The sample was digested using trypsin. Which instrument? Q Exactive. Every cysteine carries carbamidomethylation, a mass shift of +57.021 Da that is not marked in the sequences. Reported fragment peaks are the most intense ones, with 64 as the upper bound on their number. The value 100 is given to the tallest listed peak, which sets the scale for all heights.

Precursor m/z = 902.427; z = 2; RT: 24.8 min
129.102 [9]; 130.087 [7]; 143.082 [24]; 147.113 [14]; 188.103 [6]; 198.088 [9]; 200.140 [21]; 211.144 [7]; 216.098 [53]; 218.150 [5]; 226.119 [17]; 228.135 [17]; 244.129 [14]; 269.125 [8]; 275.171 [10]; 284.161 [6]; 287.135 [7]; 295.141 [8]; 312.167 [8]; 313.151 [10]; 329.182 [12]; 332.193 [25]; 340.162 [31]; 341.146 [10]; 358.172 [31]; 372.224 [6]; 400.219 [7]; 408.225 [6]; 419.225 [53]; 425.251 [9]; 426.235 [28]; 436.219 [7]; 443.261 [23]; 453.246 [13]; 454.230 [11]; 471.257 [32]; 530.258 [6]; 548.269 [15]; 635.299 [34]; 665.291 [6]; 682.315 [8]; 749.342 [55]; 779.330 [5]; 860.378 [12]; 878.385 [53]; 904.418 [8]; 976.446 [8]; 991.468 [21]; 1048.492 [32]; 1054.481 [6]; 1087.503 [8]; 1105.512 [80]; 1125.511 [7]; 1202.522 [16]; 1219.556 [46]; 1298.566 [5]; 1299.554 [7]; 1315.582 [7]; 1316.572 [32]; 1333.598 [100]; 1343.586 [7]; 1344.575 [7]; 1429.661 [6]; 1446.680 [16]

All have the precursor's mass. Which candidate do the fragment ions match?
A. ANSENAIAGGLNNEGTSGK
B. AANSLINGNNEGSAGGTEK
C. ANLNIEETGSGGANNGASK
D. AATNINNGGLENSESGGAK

D, which is AATNINNGGLENSESGGAK. Looking at matched b and y ions, we get 1 for A, 2 for B, 1 for C and 19 for D.

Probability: 99%
Explained peaks: 147.113 y1, 218.150 y2, 275.171 y3, 332.193 y4, 419.225 y5, 548.269 y6, 635.299 y7, 749.342 y8, 878.385 y9, 991.468 y10, 1048.492 y11, 1105.512 y12, 1219.556 y13, 1333.598 y14, 1446.680 y15, 143.082 b2, 244.129 b3, 358.172 b4, 471.257 b5, 129.102 y1-18, 130.087 y1-17, 200.140 y2-18, 530.258 y6-18, 860.378 y9-18, 1087.503 y12-18, 1202.522 y13-17, 1315.582 y14-18, 1316.572 y14-17, 1429.661 y15-17, 226.119 b3-18, 340.162 b4-18, 341.146 b4-17, 453.246 b5-18, 454.230 b5-17, 682.315 b7-17, 443.261 a5, 188.103 TN-28 internal, 198.088 TN-18 internal, 216.098 TN internal, 228.135 NI internal, 269.125 ATN-18 internal, 287.135 ATN internal, 329.182 TNI internal, 400.219 ATNI internal